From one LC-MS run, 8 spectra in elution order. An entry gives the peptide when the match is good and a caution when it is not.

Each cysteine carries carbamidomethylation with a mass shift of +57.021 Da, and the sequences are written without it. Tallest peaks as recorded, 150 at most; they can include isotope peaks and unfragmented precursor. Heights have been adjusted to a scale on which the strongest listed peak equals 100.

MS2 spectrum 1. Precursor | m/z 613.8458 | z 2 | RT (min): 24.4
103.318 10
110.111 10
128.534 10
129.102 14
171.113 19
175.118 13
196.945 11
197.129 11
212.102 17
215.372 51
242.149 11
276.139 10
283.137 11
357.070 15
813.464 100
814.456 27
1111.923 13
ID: LGATAPGATLAQR, 90%
Matched intensity: 41%
Fragment assignments: 171.113 is b2; 175.118 is y1; 242.149 is b3; 813.464 is y8

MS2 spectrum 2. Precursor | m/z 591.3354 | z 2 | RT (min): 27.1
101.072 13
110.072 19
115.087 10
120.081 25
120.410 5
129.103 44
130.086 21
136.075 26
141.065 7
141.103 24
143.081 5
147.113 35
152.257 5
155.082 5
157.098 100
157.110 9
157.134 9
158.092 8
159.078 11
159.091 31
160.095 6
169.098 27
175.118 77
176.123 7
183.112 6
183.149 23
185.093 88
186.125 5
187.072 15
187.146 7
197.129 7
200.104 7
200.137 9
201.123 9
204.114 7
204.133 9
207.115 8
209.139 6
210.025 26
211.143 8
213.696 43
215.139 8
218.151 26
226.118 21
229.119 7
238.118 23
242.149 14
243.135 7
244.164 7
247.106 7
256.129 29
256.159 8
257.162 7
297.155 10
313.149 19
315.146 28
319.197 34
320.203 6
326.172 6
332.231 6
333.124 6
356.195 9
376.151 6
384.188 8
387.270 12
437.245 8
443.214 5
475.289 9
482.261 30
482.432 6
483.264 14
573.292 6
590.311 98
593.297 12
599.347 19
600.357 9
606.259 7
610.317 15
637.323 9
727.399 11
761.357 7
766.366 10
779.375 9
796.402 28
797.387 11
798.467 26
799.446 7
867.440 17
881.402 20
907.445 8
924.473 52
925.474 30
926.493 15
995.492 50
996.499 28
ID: AALQAQPDLVR, 90%
Matched intensity: 11%
Fragment assignments: 101.072 is Imm-Q; 115.087 is a2; 143.081 is b2; 158.092 is y1-NH3; 175.118 is y1; 176.123 is y1 isotope; 256.159 is b3; 387.270 is y3; 437.245 is b5-H2O; 599.347 is y5; 727.399 is y6; 926.493 is y8

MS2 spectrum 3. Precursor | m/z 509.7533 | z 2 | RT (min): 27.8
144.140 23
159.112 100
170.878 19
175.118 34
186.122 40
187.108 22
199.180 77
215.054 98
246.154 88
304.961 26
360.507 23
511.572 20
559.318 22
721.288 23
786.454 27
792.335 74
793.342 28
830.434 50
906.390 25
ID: LLANMDDAR, 98%
Matched intensity: 39%
Fragment assignments: 175.118 is y1; 199.180 is a2; 246.154 is y2; 721.288 is y6; 792.335 is y7; 793.342 is y7 isotope

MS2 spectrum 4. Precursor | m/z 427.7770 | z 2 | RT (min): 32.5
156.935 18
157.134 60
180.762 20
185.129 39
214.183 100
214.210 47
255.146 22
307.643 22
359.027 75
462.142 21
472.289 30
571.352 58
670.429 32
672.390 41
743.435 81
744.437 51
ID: ALVVVPTR, 90%
Matched intensity: 31%
Fragment assignments: 157.134 is a2; 185.129 is b2; 472.289 is y4; 571.352 is y5; 670.429 is y6

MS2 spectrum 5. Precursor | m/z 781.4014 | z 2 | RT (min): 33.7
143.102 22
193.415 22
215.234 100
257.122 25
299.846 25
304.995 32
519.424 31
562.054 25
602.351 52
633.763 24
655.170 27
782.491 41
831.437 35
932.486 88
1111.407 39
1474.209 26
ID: AFGGPTVTNDGVTVAR, 60%
Fragment assignments: 602.351 is y6; 831.437 is y8; 932.486 is y9

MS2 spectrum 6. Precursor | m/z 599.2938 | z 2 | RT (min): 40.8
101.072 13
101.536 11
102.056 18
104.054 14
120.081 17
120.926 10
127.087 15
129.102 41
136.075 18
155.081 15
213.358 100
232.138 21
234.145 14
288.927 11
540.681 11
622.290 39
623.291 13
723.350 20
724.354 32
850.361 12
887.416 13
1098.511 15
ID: VGGPYFDDLSK, 90%
Matched intensity: 32%
Fragment assignments: 120.081 is Imm-F; 129.102 is a2; 136.075 is Imm-Y; 234.145 is y2; 724.354 is y6; 887.416 is y7; 1098.511 is y10

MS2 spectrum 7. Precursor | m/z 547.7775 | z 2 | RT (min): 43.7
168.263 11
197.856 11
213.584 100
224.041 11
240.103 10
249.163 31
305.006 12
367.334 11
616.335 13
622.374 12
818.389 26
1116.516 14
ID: YLSDLGGVDR, 60%
Fragment assignments: 249.163 is a2; 616.335 is y6; 818.389 is y8

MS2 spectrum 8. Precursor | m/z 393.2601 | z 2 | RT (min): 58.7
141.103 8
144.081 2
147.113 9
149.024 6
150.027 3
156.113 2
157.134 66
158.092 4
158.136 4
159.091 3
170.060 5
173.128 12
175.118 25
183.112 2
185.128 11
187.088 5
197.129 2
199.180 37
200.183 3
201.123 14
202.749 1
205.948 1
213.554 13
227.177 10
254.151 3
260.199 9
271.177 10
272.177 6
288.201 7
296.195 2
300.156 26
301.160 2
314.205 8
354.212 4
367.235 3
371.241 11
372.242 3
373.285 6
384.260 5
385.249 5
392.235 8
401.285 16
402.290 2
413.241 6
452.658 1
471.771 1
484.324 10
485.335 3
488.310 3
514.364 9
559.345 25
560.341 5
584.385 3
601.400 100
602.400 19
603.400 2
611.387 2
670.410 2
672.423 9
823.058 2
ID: LIADLLK, 60% or LLADLLK, 35%
I/L variants: identical fragment masses.
Fragment assignments (best match): 147.113 is y1; 199.180 is a2; 200.183 is a2 isotope; 227.177 is b2; 260.199 is y2; 271.177 is y5-H2O++; 300.156 is internal-IAD; 301.160 is internal-IAD isotope; 373.285 is y3; 384.260 is p-H2O++; 385.249 is a4; 413.241 is b4; 488.310 is y4; 559.345 is y5; 672.423 is y6

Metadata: Species of origin: Mycobacterium tuberculosis. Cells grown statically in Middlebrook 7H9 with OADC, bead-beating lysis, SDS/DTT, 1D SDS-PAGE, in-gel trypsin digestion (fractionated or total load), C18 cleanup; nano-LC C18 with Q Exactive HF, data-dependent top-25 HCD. The sample: material: cells; medium: Middlebrook 7H9 with OADC; extract: whole-cell lysate, in-gel trypsin digest. Digestion was done with trypsin.